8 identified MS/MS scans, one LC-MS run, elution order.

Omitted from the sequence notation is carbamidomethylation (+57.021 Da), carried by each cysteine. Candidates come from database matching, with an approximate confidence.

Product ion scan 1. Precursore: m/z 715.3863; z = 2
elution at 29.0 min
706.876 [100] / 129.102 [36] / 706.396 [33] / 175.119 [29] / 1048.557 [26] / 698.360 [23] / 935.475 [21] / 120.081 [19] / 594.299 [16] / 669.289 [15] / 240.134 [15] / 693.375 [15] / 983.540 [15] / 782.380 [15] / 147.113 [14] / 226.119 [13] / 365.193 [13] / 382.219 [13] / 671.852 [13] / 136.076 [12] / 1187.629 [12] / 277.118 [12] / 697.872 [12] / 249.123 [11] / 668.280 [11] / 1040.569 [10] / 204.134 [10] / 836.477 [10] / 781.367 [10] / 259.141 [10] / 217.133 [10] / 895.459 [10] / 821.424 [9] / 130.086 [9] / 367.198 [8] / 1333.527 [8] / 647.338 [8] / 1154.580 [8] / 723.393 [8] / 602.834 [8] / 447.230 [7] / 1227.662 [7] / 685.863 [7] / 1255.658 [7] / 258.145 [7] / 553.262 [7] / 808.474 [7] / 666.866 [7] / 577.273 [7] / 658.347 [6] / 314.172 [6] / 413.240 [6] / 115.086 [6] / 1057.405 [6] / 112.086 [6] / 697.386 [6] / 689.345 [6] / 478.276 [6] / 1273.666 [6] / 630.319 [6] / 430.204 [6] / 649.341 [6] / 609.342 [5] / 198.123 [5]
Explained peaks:
* 175.119 = y1+ +R
* 447.230 = y4+ +GNT
* 594.299 = y5+ +F
* 821.424 = y7+ +NL
* 935.475 = y8+ +N
* 1048.557 = y9+ +I
* 602.834 = y10++ +R
* 666.866 = y11++ +Q
* 226.119 = b2+ +PQ
* 382.219 = b3+ +R
* 609.342 = b5+ +IN
* 723.393 = b6+ +N
* 836.477 = b7+ +L
* 983.540 = b8+ +F
* 1040.569 = b9+ +G
* 1255.658 = b11+ +NT
* 259.141 = y2-NH3+
* 430.204 = y4-NH3+
* 577.273 = y5-NH3+
* 1187.629 = y10-NH3+
* 658.347 = y11-NH3++
* 365.193 = b3-NH3+
* 478.276 = b4-NH3+
* 198.123 = a2+
* 1227.662 = a11+
* 706.876 = precursor-NH3++
* 112.086 = imm R-NH3
* 120.081 = imm F
Possible sequences:
1) PQRINNLFGNTR, probability 99%
Error: -0.4 ppm

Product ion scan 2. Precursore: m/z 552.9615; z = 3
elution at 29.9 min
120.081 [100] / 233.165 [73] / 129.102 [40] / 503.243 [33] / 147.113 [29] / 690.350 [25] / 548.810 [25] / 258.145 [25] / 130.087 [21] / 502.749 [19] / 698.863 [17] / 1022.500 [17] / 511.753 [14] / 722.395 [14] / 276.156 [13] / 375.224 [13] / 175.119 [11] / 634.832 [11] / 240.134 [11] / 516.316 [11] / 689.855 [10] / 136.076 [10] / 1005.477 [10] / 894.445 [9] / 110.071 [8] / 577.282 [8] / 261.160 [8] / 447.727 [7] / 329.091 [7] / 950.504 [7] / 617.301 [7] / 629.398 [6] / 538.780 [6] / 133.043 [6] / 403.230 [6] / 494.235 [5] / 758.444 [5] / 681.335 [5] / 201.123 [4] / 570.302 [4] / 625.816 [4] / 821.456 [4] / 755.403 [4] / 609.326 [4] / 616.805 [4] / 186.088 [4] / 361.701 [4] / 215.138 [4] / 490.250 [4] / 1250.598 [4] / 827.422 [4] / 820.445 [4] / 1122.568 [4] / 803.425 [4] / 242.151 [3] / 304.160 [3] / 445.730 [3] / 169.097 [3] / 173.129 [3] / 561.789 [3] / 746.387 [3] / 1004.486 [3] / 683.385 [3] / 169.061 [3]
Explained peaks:
* 147.113 = y1+ +K
* 276.156 = y2+ +E
* 375.224 = y3+ +V
* 490.250 = y4+ +D
* 577.282 = y5+ +S
* 827.422 = y7+ +HL
* 548.810 = y9++ +IR
* 634.832 = y11++ +GD
* 698.863 = y12++ +Q
* 755.403 = y13++ +I
* 261.160 = b2+ +FI
* 129.102 = y1-H2O+
* 130.087 = y1-NH3+
* 258.145 = y2-H2O+
* 689.855 = y12-H2O++
* 690.350 = y12-NH3++
* 233.165 = a2+
* 173.129 = int LS-CO
* 186.088 = int QG
* 201.123 = int LS
* 242.151 = int IQ
* 110.071 = imm H
* 120.081 = imm F
Possible sequences:
1) FIQGDIRHLSDVEK, probability 99%
Error: -0.3 ppm

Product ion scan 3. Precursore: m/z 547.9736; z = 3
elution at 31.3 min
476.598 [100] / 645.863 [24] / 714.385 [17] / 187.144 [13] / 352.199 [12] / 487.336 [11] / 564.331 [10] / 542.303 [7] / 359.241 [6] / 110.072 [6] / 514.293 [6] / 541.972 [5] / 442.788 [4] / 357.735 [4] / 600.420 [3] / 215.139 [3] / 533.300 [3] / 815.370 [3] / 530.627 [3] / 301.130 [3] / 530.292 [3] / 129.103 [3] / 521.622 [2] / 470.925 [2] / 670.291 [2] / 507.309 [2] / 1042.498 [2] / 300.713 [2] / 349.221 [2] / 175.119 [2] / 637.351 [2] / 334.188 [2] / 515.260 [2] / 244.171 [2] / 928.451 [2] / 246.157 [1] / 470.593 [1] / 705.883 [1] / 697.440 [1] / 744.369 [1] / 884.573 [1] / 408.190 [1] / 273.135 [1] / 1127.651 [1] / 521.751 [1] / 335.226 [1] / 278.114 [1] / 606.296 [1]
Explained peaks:
* 175.119 = y1+ +R
* 246.157 = y2+ +A
* 359.241 = y3+ +L
* 487.336 = y4+ +K
* 244.171 = y4++
* 600.420 = y5+ +I
* 300.713 = y5++
* 357.735 = y6++ +N
* 884.573 = y8+ +GL
* 442.788 = y8++
* 507.309 = y9++ +E
* 1127.651 = y10+ +N
* 564.331 = y10++
* 645.863 = y11++ +Y
* 476.598 = y12+++ +H
* 514.293 = y13+++ +L
* 215.139 = b2+ +TL
* 352.199 = b3+ +H
* 515.260 = b4+ +Y
* 815.370 = b7+ +NEG
* 408.190 = b7++
* 928.451 = b8+ +L
* 1042.498 = b9+ +N
* 521.751 = b9++
* 697.440 = y6-NH3+
* 349.221 = y6-NH3++
* 637.351 = y11-NH3++
* 705.883 = y12-NH3++
* 334.188 = b3-H2O+
* 187.144 = a2+
* 541.972 = precursor-H2O+++
* 542.303 = precursor-NH3+++
* 273.135 = int HY-CO
* 278.114 = int YN
* 301.130 = int HY
* 110.072 = imm H
Possible sequences:
1) TLHYNEGLNIKLAR, probability 99%
Error: -0.5 ppm

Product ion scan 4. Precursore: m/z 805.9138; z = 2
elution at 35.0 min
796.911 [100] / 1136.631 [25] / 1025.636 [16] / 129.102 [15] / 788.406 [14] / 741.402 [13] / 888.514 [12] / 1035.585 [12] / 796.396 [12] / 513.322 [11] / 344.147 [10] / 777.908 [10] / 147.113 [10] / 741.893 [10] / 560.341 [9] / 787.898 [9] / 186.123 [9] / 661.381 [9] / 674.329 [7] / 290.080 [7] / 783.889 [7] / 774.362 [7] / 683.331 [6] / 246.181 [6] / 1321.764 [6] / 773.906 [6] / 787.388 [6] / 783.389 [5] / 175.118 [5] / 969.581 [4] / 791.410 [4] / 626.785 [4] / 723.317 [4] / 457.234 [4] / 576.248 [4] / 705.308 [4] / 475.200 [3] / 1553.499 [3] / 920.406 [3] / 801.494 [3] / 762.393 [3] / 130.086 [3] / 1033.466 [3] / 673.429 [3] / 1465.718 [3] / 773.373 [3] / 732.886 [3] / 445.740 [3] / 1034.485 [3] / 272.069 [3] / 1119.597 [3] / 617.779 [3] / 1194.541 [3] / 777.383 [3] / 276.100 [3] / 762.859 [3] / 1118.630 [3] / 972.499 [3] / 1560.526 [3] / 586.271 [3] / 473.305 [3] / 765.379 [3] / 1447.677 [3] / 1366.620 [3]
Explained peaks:
* 147.113 = y1+ +K
* 246.181 = y2+ +V
* 473.305 = y4+ +NL
* 560.341 = y5+ +S
* 673.429 = y6+ +I
* 801.494 = y7+ +Q
* 888.514 = y8+ +S
* 1035.585 = y9+ +F
* 1136.631 = y10+ +T
* 1321.764 = y12+ +GK
* 661.381 = y12++
* 741.402 = y13++ +C
* 290.080 = b2+ +EC
* 475.200 = b4+ +GK
* 576.248 = b5+ +T
* 723.317 = b6+ +F
* 626.785 = b11++
* 683.331 = b12++ +L
* 129.102 = y1-H2O+
* 130.086 = y1-NH3+
* 1118.630 = y10-H2O+
* 1119.597 = y10-NH3+
* 732.886 = y13-NH3++
* 272.069 = b2-H2O+
* 705.308 = b6-H2O+
* 920.406 = b8-H2O+
* 1033.466 = b9-H2O+
* 617.779 = b11-H2O++
* 674.329 = b12-H2O++
* 1447.677 = b13-NH3+
* 796.911 = precursor-H2O++
* 186.123 = int GK
Possible sequences:
1) ECGKTFSQISNLVK, probability 99%
Error: -0.2 ppm

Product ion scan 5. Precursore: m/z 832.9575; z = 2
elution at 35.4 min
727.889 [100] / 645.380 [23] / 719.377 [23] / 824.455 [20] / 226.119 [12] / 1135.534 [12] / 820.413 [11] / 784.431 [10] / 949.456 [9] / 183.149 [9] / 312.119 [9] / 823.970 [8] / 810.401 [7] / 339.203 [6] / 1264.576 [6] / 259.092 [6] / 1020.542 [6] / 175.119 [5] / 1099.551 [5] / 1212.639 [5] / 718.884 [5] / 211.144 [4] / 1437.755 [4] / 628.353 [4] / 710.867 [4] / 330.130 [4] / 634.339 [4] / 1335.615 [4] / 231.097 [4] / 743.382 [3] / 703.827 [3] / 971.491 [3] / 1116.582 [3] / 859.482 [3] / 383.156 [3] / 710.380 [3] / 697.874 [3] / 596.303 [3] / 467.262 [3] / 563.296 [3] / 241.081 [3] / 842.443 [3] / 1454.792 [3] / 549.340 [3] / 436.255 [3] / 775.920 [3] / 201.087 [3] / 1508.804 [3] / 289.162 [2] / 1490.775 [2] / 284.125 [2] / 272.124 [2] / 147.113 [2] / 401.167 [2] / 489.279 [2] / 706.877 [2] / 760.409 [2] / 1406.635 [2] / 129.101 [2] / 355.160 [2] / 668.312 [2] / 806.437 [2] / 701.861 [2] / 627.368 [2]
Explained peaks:
* 175.119 = y1+ +R
* 289.162 = y2+ +N
* 645.380 = y5+ +LSR
* 760.409 = y6+ +D
* 859.482 = y7+ +V
* 1116.582 = y9+ +QE
* 727.889 = y12++ +PQL
* 784.431 = y13++ +L
* 211.144 = b2+ +PL
* 436.255 = b4+ +PQ
* 549.340 = b5+ +L
* 806.437 = b7+ +QE
* 1020.542 = b9+ +VD
* 627.368 = y5-H2O+
* 628.353 = y5-NH3+
* 743.382 = y6-NH3+
* 842.443 = y7-NH3+
* 971.491 = y8-NH3+
* 1099.551 = y9-NH3+
* 1212.639 = y10-NH3+
* 1437.755 = y12-NH3+
* 718.884 = y12-H2O++
* 719.377 = y12-NH3++
* 775.920 = y13-NH3++
* 183.149 = a2+
* 226.119 = int PQ
* 339.203 = int LPQ
* 467.262 = int PQLQ
* 596.303 = int PQLQE
Possible sequences:
1) PLPQLQEVDLSRNR, probability 99%
Error: -0.1 ppm

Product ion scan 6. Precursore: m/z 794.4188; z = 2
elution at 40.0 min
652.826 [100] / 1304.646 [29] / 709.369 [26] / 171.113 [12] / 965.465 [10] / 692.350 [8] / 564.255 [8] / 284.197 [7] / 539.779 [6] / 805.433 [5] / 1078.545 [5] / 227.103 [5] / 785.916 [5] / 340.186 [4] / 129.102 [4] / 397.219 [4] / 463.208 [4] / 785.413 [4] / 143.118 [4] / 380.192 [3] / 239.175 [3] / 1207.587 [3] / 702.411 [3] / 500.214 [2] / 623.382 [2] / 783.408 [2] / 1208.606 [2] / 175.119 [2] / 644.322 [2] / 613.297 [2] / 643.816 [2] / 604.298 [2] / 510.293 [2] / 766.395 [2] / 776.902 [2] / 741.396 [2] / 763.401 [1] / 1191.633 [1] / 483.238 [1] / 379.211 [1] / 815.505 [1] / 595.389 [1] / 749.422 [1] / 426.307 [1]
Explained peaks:
* 175.119 = y1+ +R
* 463.208 = y4+ +GAC
* 564.255 = y5+ +T
* 692.350 = y6+ +K
* 805.433 = y7+ +I
* 965.465 = y8+ +C
* 483.238 = y8++
* 1078.545 = y9+ +L
* 539.779 = y9++
* 1207.587 = y10+ +E
* 604.298 = y10++
* 1304.646 = y11+ +P
* 652.826 = y11++
* 709.369 = y12++ +L
* 171.113 = b2+ +GI
* 284.197 = b3+ +L
* 510.293 = b5+ +PE
* 623.382 = b6+ +L
* 783.408 = b7+ +C
* 643.816 = y11-H2O++
* 143.118 = a2+
* 785.413 = precursor-H2O++
* 227.103 = int PE
* 340.186 = int LPE
* 500.214 = int PELC
* 613.297 = int PELCI
* 741.396 = int PELCIK
* 644.322 = y11-H2O++ iso1
* 785.916 = precursor-H2O++ iso1
Possible sequences:
1) GILPELCIKTGACR, probability 99%
Error: -2.7 ppm

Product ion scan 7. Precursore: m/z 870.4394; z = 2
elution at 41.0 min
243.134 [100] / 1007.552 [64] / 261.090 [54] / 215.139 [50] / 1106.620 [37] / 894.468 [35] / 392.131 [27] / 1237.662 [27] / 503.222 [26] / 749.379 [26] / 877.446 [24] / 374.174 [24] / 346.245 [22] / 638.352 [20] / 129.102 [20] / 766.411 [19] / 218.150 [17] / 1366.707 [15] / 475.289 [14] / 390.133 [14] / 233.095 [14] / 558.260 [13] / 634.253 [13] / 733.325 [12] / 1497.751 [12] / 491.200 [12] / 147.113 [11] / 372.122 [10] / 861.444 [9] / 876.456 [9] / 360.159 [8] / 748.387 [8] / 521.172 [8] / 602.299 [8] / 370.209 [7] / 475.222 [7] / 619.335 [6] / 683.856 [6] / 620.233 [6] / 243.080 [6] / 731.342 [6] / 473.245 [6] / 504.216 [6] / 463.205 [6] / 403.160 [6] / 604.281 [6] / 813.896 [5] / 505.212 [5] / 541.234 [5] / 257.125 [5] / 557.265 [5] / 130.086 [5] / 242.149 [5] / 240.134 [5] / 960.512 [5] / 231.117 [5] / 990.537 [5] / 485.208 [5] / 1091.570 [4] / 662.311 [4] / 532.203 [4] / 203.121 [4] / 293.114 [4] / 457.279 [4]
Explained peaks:
* 147.113 = y1+ +K
* 218.150 = y2+ +A
* 346.245 = y3+ +K
* 475.289 = y4+ +E
* 638.352 = y5+ +Y
* 766.411 = y6+ +Q
* 894.468 = y7+ +Q
* 1007.552 = y8+ +I
* 1106.620 = y9+ +V
* 1237.662 = y10+ +M
* 619.335 = y10++
* 1366.707 = y11+ +E
* 683.856 = y11++
* 1497.751 = y12+ +M
* 749.379 = y12++
* 813.896 = y13++ +E
* 243.134 = b2+ +LE
* 374.174 = b3+ +M
* 503.222 = b4+ +E
* 634.253 = b5+ +M
* 733.325 = b6+ +V
* 129.102 = y1-H2O+
* 130.086 = y1-NH3+
* 457.279 = y4-H2O+
* 876.456 = y7-H2O+
* 877.446 = y7-NH3+
* 485.208 = b4-H2O+
* 215.139 = a2+
* 475.222 = a4+
* 203.121 = int MV-CO
* 231.117 = int MV
* 233.095 = int EM-CO
* 242.149 = int IQ
* 243.080 = int EM-H2O
* 257.125 = int QQ
* 261.090 = int EM
* 293.114 = int YE
* 360.159 = int EMV
* 370.209 = int IQQ
* 372.122 = int EME-H2O
* 390.133 = int EME
* 392.131 = int MEM
* 473.245 = int EMVI
* 491.200 = int MEMV
* 521.172 = int EMEM
Possible sequences:
1) LEMEMVIQQYEKAK, probability 99%
Error: +0.5 ppm

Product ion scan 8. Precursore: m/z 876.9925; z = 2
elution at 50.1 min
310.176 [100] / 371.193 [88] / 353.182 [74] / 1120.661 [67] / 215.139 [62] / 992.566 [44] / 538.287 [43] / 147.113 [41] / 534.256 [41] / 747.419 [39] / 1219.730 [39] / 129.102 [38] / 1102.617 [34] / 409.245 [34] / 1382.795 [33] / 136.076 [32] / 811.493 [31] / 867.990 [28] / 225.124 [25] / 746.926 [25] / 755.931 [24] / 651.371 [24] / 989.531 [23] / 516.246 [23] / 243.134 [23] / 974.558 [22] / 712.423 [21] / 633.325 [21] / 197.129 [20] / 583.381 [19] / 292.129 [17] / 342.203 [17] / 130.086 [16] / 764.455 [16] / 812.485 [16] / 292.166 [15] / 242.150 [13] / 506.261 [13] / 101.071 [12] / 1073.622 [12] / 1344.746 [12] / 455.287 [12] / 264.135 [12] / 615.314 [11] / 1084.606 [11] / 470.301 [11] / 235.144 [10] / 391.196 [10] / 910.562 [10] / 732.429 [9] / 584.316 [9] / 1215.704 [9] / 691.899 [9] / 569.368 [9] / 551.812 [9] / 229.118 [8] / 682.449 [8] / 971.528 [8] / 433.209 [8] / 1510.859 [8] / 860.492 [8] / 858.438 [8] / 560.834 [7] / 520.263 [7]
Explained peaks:
* 147.113 = y1+ +K
* 310.176 = y2+ +Y
* 409.245 = y3+ +V
* 538.287 = y4+ +E
* 651.371 = y5+ +I
* 764.455 = y6+ +L
* 992.566 = y8+ +DL
* 1120.661 = y9+ +K
* 560.834 = y9++
* 1219.730 = y10+ +V
* 1382.795 = y11+ +Y
* 691.899 = y11++
* 1510.859 = y12+ +Q
* 755.931 = y12++
* 243.134 = b2+ +EI
* 371.193 = b3+ +Q
* 534.256 = b4+ +Y
* 633.325 = b5+ +V
* 989.531 = b8+ +KDL
* 1102.617 = b9+ +L
* 551.812 = b9++
* 1215.704 = b10+ +I
* 1344.746 = b11+ +E
* 129.102 = y1-H2O+
* 130.086 = y1-NH3+
* 292.166 = y2-H2O+
* 974.558 = y8-H2O+
* 746.926 = y12-H2O++
* 225.124 = b2-H2O+
* 353.182 = b3-H2O+
* 516.246 = b4-H2O+
* 615.314 = b5-H2O+
* 858.438 = b7-H2O+
* 971.528 = b8-H2O+
* 1084.606 = b9-H2O+
* 215.139 = a2+
* 506.261 = a4+
* 867.990 = precursor-H2O++
* 229.118 = int DL
* 242.150 = int IQ
* 264.135 = int QY-CO
* 292.129 = int QY
* 342.203 = int DLL
* 391.196 = int QYV
* 455.287 = int DLLI
* 101.071 = imm Q
* 136.076 = imm Y
Possible sequences:
1) EIQYVKDLLIEVYK, probability 99%
Error: -0.3 ppm

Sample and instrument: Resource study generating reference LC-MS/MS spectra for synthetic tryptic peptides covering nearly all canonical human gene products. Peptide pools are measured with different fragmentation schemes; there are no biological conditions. The sample: run type: standard. Precursors were fragmented using HCD. Sample: chemically synthesised peptides.